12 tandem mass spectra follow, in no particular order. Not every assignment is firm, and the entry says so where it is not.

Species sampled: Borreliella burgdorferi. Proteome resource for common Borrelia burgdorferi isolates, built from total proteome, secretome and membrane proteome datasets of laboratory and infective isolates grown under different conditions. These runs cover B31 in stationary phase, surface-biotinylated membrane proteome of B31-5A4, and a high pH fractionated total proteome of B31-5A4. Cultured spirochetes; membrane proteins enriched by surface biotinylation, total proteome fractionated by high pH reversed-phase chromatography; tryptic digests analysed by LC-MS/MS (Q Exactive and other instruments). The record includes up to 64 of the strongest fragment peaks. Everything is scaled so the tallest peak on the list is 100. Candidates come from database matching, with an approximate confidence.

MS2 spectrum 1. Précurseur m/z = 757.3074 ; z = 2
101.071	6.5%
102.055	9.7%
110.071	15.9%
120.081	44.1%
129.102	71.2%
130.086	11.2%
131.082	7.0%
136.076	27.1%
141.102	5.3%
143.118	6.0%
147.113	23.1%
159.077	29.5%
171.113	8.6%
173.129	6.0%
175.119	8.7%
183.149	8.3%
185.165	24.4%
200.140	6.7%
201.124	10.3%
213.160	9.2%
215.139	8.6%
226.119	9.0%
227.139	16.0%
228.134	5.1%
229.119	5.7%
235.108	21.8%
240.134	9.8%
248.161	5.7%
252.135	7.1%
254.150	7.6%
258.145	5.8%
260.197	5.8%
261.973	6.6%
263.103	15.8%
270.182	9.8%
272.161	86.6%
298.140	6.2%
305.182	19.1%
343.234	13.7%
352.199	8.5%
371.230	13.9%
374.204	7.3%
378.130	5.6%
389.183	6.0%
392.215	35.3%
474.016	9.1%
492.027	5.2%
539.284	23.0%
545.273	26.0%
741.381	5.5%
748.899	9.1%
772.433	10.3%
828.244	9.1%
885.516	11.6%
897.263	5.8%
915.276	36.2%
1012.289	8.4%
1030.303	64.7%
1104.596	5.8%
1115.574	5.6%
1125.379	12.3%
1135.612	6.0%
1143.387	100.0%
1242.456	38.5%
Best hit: no confident match

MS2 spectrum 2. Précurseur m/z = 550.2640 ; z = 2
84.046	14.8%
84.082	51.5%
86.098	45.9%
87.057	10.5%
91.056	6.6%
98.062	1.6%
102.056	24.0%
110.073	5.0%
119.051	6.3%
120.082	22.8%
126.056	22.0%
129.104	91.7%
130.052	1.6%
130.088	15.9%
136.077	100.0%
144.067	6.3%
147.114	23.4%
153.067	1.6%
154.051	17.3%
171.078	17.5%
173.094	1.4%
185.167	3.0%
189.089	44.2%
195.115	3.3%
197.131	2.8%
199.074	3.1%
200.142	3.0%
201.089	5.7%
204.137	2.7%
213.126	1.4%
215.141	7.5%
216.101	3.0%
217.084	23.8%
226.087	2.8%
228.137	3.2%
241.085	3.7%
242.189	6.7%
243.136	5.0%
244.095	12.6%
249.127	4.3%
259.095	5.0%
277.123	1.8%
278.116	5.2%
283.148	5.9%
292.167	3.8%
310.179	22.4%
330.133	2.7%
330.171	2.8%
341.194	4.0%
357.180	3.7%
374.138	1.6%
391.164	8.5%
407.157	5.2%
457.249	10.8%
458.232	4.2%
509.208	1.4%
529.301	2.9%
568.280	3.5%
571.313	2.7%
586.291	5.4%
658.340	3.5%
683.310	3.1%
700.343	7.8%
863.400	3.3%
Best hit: not identified

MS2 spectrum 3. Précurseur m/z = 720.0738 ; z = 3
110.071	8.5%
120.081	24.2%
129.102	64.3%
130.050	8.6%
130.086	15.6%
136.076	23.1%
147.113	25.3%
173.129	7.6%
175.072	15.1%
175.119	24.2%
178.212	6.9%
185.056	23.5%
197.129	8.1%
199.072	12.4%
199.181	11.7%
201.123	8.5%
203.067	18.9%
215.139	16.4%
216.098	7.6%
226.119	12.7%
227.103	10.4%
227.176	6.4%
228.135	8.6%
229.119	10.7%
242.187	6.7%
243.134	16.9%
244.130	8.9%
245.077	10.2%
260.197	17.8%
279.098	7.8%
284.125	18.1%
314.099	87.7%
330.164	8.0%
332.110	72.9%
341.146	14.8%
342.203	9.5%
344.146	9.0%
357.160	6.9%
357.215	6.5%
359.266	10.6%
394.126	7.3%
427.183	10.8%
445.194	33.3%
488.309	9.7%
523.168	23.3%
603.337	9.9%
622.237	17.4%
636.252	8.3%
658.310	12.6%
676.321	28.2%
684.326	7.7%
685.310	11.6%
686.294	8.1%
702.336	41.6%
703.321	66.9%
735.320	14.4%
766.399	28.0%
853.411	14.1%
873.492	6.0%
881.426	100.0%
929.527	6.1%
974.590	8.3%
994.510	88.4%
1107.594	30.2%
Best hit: no peptide assigned

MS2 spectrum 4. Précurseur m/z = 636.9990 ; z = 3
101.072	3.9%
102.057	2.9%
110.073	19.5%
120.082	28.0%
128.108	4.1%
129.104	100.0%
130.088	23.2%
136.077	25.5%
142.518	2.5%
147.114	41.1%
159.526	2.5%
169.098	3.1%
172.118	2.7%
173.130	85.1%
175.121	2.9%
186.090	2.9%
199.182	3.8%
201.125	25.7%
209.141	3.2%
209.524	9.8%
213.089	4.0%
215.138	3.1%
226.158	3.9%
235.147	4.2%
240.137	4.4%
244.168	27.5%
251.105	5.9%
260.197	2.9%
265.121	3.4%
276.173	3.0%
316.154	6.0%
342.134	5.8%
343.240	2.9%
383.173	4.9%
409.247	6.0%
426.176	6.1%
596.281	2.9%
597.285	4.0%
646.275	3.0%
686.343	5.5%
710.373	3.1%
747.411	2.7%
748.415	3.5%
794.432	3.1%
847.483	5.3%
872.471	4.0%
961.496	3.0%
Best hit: unknown

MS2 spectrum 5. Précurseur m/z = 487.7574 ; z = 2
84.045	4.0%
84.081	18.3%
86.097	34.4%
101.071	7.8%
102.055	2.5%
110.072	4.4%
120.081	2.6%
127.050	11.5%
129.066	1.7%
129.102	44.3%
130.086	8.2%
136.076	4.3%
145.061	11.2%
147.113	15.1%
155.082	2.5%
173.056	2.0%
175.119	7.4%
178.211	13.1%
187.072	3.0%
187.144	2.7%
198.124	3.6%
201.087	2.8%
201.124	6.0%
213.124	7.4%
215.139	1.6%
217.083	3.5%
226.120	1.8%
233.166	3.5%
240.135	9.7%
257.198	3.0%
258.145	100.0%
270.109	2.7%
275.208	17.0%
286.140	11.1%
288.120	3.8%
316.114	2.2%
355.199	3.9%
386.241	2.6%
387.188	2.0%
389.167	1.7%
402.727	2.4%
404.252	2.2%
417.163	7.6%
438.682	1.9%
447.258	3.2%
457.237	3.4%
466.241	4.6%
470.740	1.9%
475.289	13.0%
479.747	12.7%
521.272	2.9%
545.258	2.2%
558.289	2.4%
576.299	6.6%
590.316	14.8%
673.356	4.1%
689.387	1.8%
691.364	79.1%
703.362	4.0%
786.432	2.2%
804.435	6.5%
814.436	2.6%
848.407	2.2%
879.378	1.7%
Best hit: KET(ph)FLKK picked at isotope +1, probability 98%
Peaks accounted for: 84.045 = immonium E-18; 84.081 = immonium K-17; 86.097 = immonium L/I; 102.055 = immonium E; 120.081 = immonium F; 129.102 = y(1)-18; 130.086 = y(1)-17; 147.113 = y(1); 240.135 = b(2)-18; 257.198 = y(2)-18; 258.145 = b(2); 275.208 = y(2)

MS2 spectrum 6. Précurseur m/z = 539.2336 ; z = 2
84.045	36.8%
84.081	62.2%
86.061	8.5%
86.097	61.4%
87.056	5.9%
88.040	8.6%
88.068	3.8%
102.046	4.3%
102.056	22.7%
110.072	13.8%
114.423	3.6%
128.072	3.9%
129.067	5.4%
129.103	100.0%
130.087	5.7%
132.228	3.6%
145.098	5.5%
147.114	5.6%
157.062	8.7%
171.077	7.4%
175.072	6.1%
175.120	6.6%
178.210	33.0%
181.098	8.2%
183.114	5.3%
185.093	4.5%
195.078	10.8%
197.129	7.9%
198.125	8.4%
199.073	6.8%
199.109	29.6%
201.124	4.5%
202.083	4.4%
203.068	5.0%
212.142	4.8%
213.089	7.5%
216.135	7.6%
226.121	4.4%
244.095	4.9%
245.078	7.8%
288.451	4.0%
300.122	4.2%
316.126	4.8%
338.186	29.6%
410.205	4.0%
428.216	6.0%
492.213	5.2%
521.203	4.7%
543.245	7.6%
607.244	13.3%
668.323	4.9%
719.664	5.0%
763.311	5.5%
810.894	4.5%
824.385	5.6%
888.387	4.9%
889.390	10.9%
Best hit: none found

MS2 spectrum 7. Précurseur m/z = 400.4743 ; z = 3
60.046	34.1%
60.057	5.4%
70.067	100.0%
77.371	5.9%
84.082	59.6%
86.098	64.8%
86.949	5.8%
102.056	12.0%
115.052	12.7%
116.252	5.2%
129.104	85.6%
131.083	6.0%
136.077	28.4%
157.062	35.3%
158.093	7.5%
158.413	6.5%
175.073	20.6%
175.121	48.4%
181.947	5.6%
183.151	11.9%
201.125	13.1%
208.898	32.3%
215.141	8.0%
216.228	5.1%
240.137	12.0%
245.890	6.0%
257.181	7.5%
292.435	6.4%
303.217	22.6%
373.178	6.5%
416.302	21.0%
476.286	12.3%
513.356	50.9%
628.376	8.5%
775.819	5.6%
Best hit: not identified

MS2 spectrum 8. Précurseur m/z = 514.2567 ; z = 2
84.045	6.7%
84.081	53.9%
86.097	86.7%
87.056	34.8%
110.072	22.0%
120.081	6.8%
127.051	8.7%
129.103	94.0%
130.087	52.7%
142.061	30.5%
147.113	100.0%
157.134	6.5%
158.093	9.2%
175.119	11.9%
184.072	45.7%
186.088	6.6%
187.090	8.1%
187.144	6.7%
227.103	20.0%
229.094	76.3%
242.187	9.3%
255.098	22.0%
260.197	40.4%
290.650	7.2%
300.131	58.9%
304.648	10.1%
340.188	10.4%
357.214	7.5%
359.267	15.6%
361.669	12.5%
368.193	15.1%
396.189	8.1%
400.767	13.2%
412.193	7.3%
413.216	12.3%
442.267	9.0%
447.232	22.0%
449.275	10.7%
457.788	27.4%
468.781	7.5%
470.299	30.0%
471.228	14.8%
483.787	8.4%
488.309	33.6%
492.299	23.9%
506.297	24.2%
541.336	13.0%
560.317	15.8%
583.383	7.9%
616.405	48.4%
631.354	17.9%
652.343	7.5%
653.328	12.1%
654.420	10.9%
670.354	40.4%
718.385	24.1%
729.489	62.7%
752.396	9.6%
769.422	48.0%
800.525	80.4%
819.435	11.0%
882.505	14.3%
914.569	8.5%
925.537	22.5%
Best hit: KT(ph)TELDIK, probability 98%
Peaks accounted for: 84.045 = immonium E-18; 84.081 = immonium K-17; 86.097 = immonium L/I; 129.103 = y(1)-18; 130.087 = y(1)-17; 147.113 = y(1); 242.187 = y(2)-18; 260.197 = y(2); 357.214 = y(3)-18; 470.299 = y(4)-18; 488.309 = y(4); 670.354 = b(6)-98; 718.385 = y(6)

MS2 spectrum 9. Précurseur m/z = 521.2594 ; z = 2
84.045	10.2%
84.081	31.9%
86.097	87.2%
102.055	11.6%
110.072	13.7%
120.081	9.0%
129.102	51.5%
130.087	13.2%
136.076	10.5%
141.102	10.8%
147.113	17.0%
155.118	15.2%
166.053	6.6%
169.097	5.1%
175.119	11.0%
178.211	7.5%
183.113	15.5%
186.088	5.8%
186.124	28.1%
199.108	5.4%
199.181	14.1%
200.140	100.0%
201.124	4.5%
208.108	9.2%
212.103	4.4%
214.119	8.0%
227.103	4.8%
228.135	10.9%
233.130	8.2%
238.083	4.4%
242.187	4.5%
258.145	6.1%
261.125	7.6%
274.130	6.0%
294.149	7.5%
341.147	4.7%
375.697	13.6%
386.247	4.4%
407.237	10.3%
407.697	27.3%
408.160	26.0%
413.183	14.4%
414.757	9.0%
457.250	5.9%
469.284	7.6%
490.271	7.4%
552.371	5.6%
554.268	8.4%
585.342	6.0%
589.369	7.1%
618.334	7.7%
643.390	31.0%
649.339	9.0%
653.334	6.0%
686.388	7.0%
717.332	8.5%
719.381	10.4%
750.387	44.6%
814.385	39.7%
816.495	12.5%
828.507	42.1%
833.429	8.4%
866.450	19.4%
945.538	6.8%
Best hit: no confident match

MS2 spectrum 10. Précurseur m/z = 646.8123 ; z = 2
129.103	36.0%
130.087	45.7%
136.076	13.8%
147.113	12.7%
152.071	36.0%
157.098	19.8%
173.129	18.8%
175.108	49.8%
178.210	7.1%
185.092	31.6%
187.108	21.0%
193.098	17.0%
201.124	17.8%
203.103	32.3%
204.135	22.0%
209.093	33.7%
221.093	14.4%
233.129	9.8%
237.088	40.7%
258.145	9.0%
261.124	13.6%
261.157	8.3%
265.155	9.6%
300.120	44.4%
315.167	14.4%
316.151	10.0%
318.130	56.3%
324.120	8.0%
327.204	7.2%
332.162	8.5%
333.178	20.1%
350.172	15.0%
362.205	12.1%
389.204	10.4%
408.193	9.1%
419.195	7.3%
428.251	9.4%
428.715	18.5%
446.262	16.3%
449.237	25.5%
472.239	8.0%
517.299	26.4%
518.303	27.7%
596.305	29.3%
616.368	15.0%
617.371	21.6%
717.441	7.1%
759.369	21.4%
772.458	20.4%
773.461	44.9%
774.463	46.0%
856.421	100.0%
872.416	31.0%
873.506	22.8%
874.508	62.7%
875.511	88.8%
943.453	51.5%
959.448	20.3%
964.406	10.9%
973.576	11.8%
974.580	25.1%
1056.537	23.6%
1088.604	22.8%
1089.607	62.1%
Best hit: not identified

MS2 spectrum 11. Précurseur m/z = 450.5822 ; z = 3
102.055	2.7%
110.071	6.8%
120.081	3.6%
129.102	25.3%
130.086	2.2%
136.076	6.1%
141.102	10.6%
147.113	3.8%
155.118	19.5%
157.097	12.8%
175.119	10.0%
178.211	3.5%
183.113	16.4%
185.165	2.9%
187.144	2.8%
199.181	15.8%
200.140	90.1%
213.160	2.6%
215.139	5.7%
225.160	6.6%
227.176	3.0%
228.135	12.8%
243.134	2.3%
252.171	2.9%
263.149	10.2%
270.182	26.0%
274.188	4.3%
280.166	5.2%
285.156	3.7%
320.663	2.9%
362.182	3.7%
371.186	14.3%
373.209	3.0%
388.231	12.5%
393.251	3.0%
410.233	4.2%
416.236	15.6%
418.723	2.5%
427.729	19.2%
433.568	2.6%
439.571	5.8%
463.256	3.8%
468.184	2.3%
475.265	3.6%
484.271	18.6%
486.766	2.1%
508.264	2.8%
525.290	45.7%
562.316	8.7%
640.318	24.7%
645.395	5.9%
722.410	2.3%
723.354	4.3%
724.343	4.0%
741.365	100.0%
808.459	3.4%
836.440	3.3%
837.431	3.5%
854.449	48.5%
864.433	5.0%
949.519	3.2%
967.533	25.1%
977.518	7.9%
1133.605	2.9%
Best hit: none found

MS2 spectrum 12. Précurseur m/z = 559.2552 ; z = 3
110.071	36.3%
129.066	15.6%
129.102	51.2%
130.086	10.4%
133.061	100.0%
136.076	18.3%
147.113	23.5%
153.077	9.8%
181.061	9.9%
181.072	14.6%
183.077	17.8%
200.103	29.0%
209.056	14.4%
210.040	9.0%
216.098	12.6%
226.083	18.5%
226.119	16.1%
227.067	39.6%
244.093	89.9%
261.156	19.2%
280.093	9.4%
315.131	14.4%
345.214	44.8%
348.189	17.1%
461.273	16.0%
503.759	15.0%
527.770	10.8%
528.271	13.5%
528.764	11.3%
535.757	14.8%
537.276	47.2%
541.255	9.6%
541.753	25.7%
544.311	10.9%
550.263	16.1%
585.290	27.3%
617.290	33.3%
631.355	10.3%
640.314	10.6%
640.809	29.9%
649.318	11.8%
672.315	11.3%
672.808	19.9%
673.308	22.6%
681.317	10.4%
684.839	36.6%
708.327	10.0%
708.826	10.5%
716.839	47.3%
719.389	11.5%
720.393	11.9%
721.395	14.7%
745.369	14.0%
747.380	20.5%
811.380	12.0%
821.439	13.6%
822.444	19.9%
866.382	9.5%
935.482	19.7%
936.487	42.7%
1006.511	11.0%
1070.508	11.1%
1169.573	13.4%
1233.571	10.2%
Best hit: YYVAHPS(ph)GM(ox)ILSKN, probability 50%; alternatively YY(ph)VAHPSGM(ox)ILSKN, probability 35%; alternatively something unlisted, probability 15%
Peaks accounted for, assuming the first: 110.071 = immonium H; 133.061 = y(1); 136.076 = immonium Y; 261.156 = y(2); 348.189 = y(3); 461.273 = y(4); 721.395 = y(6)